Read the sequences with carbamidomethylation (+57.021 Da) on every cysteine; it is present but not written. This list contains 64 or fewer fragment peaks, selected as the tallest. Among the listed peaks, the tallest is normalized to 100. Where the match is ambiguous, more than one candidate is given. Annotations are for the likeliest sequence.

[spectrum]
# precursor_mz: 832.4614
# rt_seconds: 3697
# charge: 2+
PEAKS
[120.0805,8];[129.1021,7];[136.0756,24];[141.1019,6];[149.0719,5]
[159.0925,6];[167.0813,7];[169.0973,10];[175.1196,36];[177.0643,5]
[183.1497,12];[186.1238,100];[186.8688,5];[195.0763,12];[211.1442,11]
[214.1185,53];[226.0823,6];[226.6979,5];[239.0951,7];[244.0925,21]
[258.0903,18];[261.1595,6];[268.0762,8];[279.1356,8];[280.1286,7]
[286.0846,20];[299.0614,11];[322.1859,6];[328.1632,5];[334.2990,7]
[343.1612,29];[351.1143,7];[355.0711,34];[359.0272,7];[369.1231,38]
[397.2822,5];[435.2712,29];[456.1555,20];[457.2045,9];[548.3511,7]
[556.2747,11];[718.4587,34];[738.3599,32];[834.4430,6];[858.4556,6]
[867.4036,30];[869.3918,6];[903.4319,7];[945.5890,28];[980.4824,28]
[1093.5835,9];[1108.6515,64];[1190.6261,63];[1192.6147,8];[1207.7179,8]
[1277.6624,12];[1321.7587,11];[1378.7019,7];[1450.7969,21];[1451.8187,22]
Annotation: {"186.1238": "a2", "1108.6515": "y9", "214.1185": "b2", "175.1196": "y1", "718.4587": "y6", "435.2712": "y3", "343.1612": "b3", "945.5890": "y8", "136.0756": "imm(Y)", "1450.7969": "y12", "244.0925": "int EN", "556.2747": "b5", "1321.7587": "y11", "457.2045": "b4", "120.0805": "imm(F)", "1207.7179": "y10", "548.3511": "y4", "322.1859": "y2", "226.0823": "int EN-H2O", "261.1595": "int IF", "397.2822": "int LGLI"}
Call: NVENVYNLGLIIFR (confidence 99%)
PTMs: none; Formula: C77H122N20O21; Theoretical neutral mass: 1662.9093 Da; Matched intensity: 50%; Cleavages seen: 10 of 13; Species: Homo sapiens; Precursor neutral mass: 1662.908 Da; Order taken from the database: N1-V2, N7-L8, G9-L10

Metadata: The specimen is from Homo sapiens. The spectra were recorded with HCD fragmentation.